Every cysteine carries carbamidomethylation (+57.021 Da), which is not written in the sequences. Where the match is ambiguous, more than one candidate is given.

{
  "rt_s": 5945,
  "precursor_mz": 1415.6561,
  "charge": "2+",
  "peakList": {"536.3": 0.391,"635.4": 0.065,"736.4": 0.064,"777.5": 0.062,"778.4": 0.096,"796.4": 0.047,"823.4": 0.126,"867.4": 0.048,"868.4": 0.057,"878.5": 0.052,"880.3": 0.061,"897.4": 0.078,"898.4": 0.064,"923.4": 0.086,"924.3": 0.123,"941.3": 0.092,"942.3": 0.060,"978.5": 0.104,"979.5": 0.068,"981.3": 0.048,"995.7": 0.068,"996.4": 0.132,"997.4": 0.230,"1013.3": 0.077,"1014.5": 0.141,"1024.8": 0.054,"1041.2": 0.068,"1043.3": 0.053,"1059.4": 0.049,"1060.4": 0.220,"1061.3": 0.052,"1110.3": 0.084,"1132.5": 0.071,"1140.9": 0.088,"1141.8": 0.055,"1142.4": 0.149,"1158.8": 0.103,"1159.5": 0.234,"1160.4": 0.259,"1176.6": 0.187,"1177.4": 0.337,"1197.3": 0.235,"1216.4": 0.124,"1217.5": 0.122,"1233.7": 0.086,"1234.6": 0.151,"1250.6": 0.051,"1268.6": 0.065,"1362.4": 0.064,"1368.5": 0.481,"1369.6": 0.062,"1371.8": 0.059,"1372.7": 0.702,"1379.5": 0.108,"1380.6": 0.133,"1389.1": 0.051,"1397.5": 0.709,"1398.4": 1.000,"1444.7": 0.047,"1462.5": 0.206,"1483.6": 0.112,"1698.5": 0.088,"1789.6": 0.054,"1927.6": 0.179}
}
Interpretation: FSTLVQNLNDNTDPDDAFSTVPYEK (high, 90%)
Formula: C124H184N30O46
Monoisotopic mass: 2829.2981 Da
Mass error: -0.2 ppm
Matched intensity: 22%
Bonds covered: 10 of 24
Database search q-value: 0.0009
Protein: Leucine aminopeptidase 2 (LAP2, Q10740)
Protein's organism: Saccharomyces cerevisiae
Neutral mass: 2829.298 Da
Order taken from the database: F1-V5, Q6-L8, N9-D10, N11-T12, P14-D16, A17-F18, P22-K25
Matched peaks: 1368.5 -> y12+, 536.3 -> y4+, 1462.5 -> b13+, 1927.6 -> y17+, 1142.4 -> y20++, 823.4 -> y7+, 1483.6 -> y13+, 1698.5 -> y15+, 1132.5 -> b10+, 635.4 -> y5+, 736.4 -> y6+, 1369.6 -> y12+ iso1, 1789.6 -> b16+, 1444.7 -> b13-H2O+

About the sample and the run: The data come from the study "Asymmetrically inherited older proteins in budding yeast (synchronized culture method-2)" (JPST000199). The sample under study is from Saccharomyces cerevisiae. Sample details: run type: fraction series; material: mother cells; time: one synchronized cell cycle from virgin G1 cells; fraction: 1. Digested with trypsin. The instrument in this experiment was LTQ Orbitrap. Fragment tolerance: 0.5 m/z.